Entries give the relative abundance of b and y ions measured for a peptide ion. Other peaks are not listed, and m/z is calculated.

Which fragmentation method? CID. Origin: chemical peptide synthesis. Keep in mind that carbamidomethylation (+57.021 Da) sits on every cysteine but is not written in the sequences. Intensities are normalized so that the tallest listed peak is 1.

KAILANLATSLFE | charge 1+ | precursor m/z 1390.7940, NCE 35
596.2926	0.01 = y5
611.3875	0.03 = b6
667.3297	0.02 = y6
724.4716	0.11 = b7
795.5087	0.17 = b8
896.5564	0.17 = b9
965.4938	0.10 = y9
983.5884	0.21 = b10
1078.5779	0.28 = y10
1096.6725	0.66 = b11
1243.7408	1.00 = b12
1262.6991	0.01 = y12

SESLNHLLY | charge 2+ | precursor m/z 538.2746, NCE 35
182.0812	0.34 = y1
217.0819	0.08 = b2
295.1652	0.08 = y2
304.1139	0.02 = b3
391.1956	0.02 = b7 2+
430.2372	0.06 = y7 2+
447.7376	0.30 = b8 2+
659.3511	0.04 = y5
668.2998	0.03 = b6
772.4352	0.03 = y6
781.3839	0.14 = b7
859.4672	0.22 = y7
894.4680	1.00 = b8

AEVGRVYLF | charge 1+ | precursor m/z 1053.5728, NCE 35
442.2336	0.01 = y3
513.2780	0.10 = b5
612.3464	0.03 = b6
697.4032	0.02 = y5
754.4246	0.03 = y6
775.4097	0.09 = b7
853.4930	1.00 = y7
888.4938	0.26 = b8

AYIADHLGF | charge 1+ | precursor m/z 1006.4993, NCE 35
419.2289	0.01 = b4
473.2507	0.11 = y4
534.2559	0.01 = b5
588.2776	0.05 = y5
659.3148	0.08 = y6
671.3148	0.48 = b6
772.3988	0.06 = y7
784.3988	1.00 = b7
841.4203	0.34 = b8

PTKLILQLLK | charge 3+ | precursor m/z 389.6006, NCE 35
130.6021	0.09 = y2 2+
147.1128	0.14 = y1
187.1441	0.03 = y3 2+
199.1077	0.15 = b2
220.6470	0.03 = b4 2+
251.1734	0.01 = y4 2+
260.1969	0.12 = y2
277.1891	0.28 = b5 2+
307.7154	0.21 = y5 2+
327.2027	0.14 = b3
333.7311	0.31 = b6 2+
364.2574	0.06 = y6 2+
373.2809	0.53 = y3
397.7604	0.09 = b7 2+
420.7995	0.03 = y7 2+
440.2867	0.22 = b4
454.3024	0.23 = b8 2+
484.8470	0.41 = y8 2+
501.3395	0.51 = y4
510.8444	0.06 = b9 2+
535.3708	1.00 = y9 2+
553.3708	0.22 = b5
614.4236	0.50 = y5
666.4549	0.10 = b6
727.5076	0.08 = y6
794.5134	0.08 = b7
840.5917	0.09 = y7
907.5975	0.09 = b8

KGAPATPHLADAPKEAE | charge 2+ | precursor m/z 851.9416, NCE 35
257.1608	0.01 = b3
348.1401	0.01 = y3
354.2136	0.01 = b4
380.7086	0.02 = b8 2+
425.2507	0.05 = b5
437.2507	0.01 = b9 2+
476.2351	0.13 = y4
526.2984	0.20 = b6
530.2827	0.03 = b11 2+
540.7697	0.03 = y10 2+
565.8013	0.05 = b12 2+
573.2878	0.49 = y5
589.2960	0.03 = y11 2+
614.3276	0.07 = b13 2+
623.3511	0.02 = b7
639.8199	0.02 = y12 2+
644.3250	0.70 = y6
678.3751	0.24 = b14 2+
723.8648	0.28 = y14 2+
742.8964	0.52 = b15 2+
759.3519	0.22 = y7
760.4100	0.15 = b8
778.4150	0.65 = b16 2+
787.8941	0.43 = y16 2+
830.3890	0.31 = y8
873.4941	0.20 = b9
943.4731	0.11 = y9
944.5312	0.22 = b10
1059.5582	1.00 = b11
1080.5320	0.05 = y10
1130.5953	0.83 = b12
1177.5848	0.49 = y11
1227.6481	0.03 = b13
1278.6324	0.09 = y12
1349.6696	0.02 = y13
1355.7430	0.02 = b14
1446.7223	0.14 = y14
1574.7809	0.02 = y16

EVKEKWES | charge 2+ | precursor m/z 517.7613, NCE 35
229.1183	0.05 = b2
235.0925	0.04 = y2
339.6583	0.06 = y5 2+
357.2133	0.01 = b3
400.7187	0.03 = b6 2+
403.7058	0.42 = y6 2+
421.1718	0.10 = y3
453.2400	1.00 = y7 2+
465.2400	0.24 = b7 2+
486.2558	0.18 = b4
549.2667	0.18 = y4
614.3508	0.06 = b5
678.3093	0.21 = y5
800.4301	0.04 = b6
806.4043	0.24 = y6
929.4727	0.01 = b7

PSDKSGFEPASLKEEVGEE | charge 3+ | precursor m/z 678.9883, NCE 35
277.1030	0.01 = y2
300.1190	0.01 = b3
334.1245	0.05 = y3
424.6929	0.07 = b8 2+
428.2140	0.02 = b4
433.1929	0.05 = y4
473.2193	0.05 = b9 2+
508.7378	0.08 = b10 2+
552.2538	0.06 = b11 2+
562.2355	0.01 = y5
572.2675	0.01 = b6
594.2932	0.17 = y11 2+
608.7958	0.07 = b12 2+
658.8145	0.02 = y12 2+
691.2781	0.02 = y6
719.3359	0.03 = b7
737.3646	0.04 = b14 2+
801.8859	0.24 = b15 2+
804.3754	0.02 = y15 2+
819.3730	0.08 = y7
848.3785	0.24 = b8
851.4202	0.80 = b16 2+
868.4229	0.02 = y16 2+
879.9308	0.28 = b17 2+
925.9363	0.04 = y17 2+
932.4571	0.05 = y8
944.4521	1.00 = b18 2+
945.4312	0.47 = b9
969.4524	0.04 = y18 2+
1016.4683	0.02 = b10
1019.4891	0.11 = y9
1090.5262	0.02 = y10
1187.5790	0.05 = y11
1216.5845	0.01 = b12

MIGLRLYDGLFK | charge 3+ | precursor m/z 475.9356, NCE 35
245.1318	0.05 = b2
464.2867	0.02 = y4
591.3375	1.00 = y10 2+
647.8795	0.26 = y11 2+